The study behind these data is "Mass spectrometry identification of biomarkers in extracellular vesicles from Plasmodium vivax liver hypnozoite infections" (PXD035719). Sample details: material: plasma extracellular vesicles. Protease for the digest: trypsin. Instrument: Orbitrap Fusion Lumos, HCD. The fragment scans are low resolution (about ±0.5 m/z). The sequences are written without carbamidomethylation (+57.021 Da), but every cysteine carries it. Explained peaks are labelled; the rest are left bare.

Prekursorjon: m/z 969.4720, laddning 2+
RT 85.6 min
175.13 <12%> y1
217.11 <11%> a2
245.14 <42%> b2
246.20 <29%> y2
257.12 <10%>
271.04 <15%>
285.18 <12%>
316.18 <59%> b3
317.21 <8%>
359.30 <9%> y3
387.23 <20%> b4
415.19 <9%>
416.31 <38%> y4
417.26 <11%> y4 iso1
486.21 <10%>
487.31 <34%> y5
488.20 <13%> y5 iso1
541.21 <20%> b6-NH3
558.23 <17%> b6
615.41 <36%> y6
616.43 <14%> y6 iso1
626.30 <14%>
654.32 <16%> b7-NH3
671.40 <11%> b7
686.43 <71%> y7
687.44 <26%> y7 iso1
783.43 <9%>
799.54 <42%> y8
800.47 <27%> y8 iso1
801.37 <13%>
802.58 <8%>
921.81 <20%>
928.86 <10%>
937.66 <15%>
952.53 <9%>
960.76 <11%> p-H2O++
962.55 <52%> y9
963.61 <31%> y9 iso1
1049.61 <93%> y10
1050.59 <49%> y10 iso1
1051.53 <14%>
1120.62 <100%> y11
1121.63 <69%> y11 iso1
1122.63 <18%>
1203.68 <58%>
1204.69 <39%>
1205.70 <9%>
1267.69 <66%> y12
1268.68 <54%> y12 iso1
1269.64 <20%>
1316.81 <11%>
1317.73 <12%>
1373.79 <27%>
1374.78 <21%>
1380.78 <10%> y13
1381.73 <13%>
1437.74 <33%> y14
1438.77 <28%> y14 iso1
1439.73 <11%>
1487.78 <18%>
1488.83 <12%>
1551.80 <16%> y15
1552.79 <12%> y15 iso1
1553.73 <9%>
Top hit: DEAANGLM(ox)ASYLAQAGLAR 99%
Modifications: oxidation on M8
Chemical formula: C81H132N24O29S
Precursor mass error: -0.9 ppm
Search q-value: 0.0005
Observed mass: 1936.929 Da
Residues the ladder does not order: D1-E2